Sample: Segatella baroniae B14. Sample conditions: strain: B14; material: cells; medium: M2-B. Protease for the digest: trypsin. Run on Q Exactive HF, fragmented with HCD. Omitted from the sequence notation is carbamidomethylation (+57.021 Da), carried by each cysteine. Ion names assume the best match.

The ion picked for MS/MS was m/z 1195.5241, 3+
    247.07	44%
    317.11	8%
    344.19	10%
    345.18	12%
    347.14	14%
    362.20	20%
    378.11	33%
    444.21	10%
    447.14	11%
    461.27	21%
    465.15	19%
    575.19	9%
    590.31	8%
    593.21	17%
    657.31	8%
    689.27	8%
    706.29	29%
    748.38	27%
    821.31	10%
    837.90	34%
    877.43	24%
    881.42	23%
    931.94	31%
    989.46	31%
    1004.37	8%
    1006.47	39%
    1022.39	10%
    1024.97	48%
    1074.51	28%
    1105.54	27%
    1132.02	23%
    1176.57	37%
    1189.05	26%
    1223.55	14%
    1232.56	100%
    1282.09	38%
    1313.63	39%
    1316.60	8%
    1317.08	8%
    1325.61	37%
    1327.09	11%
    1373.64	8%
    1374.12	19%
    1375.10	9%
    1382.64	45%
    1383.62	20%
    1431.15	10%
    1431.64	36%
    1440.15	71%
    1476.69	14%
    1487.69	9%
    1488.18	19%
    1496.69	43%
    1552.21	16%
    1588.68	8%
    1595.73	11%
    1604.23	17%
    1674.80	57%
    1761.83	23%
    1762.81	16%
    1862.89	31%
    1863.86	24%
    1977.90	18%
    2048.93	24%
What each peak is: 362.20 -> y3 | 461.27 -> y4 | 590.31 -> y5 | 748.38 -> y7 | 877.43 -> y8 | 1006.47 -> y9 | 1105.54 -> y10 | 1176.57 -> y11 | 1313.63 -> y12 | 657.31 -> y12^2 | 1476.69 -> y13 | 1674.80 -> y15 | 837.90 -> y15^2 | 1761.83 -> y16 | 881.42 -> y16^2 | 1862.89 -> y17 | 931.94 -> y17^2 | 1977.90 -> y18 | 989.46 -> y18^2 | 2048.93 -> y19 | 1024.97 -> y19^2 | 1074.51 -> y20^2 | 1132.02 -> y21^2 | 1189.05 -> y22^2 | 1232.56 -> y23^2 | 1282.09 -> y24^2 | 1325.61 -> y25^2 | 1382.64 -> y26^2 | 1440.15 -> y27^2 | 1496.69 -> y28^2 | 1604.23 -> y30^2 | 247.07 -> b2 | 378.11 -> b3 | 465.15 -> b4 | 593.21 -> b5 | 706.29 -> b6 | 821.31 -> b7 | 1022.39 -> b9 | 344.19 -> y3-18 | 345.18 -> y3-17 | 1223.55 -> y23-18^2 | 1316.60 -> y25-18^2 | 1374.12 -> y26-17^2 | 1431.15 -> y27-18^2 | 1431.64 -> y27-17^2 | 1488.18 -> y28-17^2 | 1552.21 -> y29-17^2 | 1595.73 -> y30-17^2 | 447.14 -> b4-18 | 575.19 -> b5-18 | 1004.37 -> b9-18 | 317.11 -> int. DNS | 347.14 -> int. MSQ
Plausible peptides:
1) DMMSQLDNSVSNDVADTSPTYHAVEEGTEVQSK [very high, 99%]
Modifications: none
Calculated mass: 3583.5567 Da
Explained intensity: 91%
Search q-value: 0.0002
Taxon: Segatella baroniae
Neutral mass: 3583.550 Da
Order not fixed by the main ion series: D1-M2, P19-T20, G27-T28, Q31-K33